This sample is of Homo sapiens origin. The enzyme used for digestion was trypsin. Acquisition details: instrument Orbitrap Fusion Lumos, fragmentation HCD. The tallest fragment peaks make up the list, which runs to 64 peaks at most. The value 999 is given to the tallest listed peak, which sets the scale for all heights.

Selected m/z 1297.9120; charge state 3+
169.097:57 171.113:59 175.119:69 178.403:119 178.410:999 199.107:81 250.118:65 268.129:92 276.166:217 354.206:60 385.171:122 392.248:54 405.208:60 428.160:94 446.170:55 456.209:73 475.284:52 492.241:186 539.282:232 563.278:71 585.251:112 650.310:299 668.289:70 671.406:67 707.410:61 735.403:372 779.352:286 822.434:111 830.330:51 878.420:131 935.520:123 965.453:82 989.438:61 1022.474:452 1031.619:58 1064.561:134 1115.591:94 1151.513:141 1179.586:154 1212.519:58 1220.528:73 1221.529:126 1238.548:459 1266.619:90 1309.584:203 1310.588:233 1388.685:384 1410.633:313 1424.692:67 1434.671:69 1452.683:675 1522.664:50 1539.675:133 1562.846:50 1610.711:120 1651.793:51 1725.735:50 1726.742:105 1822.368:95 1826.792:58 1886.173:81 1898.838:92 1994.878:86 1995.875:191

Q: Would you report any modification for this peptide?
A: Yes. Present: a TMTpro tag on the N-terminus, oxidation on M2 and carbamidomethylation on C15.

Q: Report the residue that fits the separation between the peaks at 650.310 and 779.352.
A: Peak-to-peak difference 129.042; matches glutamate (E), residue mass 129.043.

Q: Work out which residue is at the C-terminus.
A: R = arginine.

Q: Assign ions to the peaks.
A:
175.119,y1 +R
276.166,y2 +T
405.208,y3 +E
492.241,y4 +S
563.278,y5 +A
650.310,y6 +S
779.352,y7 +E
878.420,y8 +V
965.453,y9 +S
1022.474,y10 +G
1151.513,y11 +E
1238.548,y12 +S
1309.584,y13 +A
1410.633,y14 +T
1539.675,y15 +E
1610.711,y16 +A
1725.735,y17 +D
1826.792,y18 +T
1220.528,y24++
392.248,b1 +[TMTpro]-S
539.282,b2 +M[Oxidation]
735.403,b4 +PV
822.434,b5 +S
935.520,b6 +L
1064.561,b7 +E
1179.586,b8 +D
1266.619,b9 +S
1452.683,b11 +GE
1221.529,y12-NH3
989.438,y20-NH3++
475.284,b2-CH4SO
671.406,b4-CH4SO
1115.591,b8-CH4SO
1388.685,b11-CH4SO
1434.671,b11-H2O
707.410,a4
1424.692,a11
169.097,int. PA
171.113,int. PT-CO
199.107,int. PT
385.171,int. GEPT
446.170,int. PTSC[Carbamidomethyl]
456.209,int. PATDA
585.251,int. PATDAE
1310.588,y13 iso1

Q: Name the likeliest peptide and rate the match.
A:
#1 [TMTpro]-SM[Oxidation]PVSLEDSGEPTSC[Carbamidomethyl]PATDAETASEGSVESASETR, almost certain, 99%

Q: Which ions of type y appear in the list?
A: y1, y2, y3, y4, y5, y6, y7, y8, y9, y10, y11, y12, y13, y14, y15, y16, y17, y18 and y24.

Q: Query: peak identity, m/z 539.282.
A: m/z 539.282 is due to b2, that is, the first 2 residues (SM), charge 1+.

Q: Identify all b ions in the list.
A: b1, b2, b4, b5, b6, b7, b8, b9 and b11.

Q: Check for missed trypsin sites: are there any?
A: There are none.